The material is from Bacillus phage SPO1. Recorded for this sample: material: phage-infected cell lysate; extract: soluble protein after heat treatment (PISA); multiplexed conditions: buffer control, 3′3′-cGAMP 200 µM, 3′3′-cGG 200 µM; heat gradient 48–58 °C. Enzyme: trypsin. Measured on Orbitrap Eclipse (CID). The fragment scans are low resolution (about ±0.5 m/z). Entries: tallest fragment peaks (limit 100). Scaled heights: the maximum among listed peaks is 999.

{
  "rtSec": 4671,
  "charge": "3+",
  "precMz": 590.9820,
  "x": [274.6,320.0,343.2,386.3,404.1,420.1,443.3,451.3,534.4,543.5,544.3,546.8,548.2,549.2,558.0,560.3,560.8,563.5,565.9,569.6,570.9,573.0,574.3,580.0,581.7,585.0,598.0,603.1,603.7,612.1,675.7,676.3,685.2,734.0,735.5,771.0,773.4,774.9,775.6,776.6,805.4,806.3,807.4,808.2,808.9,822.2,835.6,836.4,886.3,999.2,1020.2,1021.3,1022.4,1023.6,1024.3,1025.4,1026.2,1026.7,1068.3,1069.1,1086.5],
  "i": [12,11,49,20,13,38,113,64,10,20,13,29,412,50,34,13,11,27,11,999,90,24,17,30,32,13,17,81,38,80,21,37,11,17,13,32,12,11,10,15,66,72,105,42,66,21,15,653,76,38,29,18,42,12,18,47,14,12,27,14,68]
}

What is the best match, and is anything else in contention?
(+304.21)-DM(+15.99)GFDISHPK(+304.21)
Confidence: almost certain
Other contenders: none found

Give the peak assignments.
y2	548.2
y3^2	343.2
y5^2	443.3
y8^2	603.1
y9^2	676.3
b1	420.1
b5	886.3
b6	999.2
b7	1086.5
b8^2	612.1
b7-H2O	1068.3